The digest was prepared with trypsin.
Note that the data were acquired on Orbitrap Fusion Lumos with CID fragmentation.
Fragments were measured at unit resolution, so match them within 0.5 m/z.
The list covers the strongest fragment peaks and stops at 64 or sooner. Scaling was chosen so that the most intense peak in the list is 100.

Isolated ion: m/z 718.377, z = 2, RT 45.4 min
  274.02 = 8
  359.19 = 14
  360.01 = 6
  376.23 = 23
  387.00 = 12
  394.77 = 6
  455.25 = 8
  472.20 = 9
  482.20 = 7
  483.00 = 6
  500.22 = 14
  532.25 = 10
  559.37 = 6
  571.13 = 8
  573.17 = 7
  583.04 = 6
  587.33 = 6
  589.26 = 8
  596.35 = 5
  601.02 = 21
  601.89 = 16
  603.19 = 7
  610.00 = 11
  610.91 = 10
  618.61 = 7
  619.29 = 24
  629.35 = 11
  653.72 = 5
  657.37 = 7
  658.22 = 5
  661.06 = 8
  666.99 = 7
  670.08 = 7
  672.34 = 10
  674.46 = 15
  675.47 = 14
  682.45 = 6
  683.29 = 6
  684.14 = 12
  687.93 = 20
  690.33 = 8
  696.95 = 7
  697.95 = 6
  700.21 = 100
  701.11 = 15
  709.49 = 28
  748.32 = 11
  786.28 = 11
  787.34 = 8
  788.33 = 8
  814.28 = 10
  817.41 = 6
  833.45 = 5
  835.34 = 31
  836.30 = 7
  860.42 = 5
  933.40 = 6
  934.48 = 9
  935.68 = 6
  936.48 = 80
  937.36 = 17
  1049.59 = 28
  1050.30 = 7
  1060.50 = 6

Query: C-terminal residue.
K, that is, lysine.

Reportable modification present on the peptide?
Yes, specifically a TMT 6/10/11-plex tag on K11.

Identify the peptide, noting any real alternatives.
SEGLITSENEK[+229.1629]
ID confidence: 0.99

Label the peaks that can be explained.
936.48 [y(6)+]; 835.34 [y(5)+]; 1049.59 [y(7)+]; 709.49 [precursor-H2O++]; 619.29 [y(3)+]; 376.23 [y(1)+]; 937.36 [y(6)+ isotope]; 359.19 [y(1)-NH3+ or a(4)+]; 500.22 [b(5)+]; 387.00 [b(4)+]; 748.32 [y(4)+]; 472.20 [a(5)+]; 274.02 [b(3)+]; 482.20 [b(5)-H2O+]; 836.30 [y(5)+ isotope]; 1060.50 [b(10)+]

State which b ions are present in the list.
b3, b4, b5 and b10.

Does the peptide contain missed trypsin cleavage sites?
No site was missed.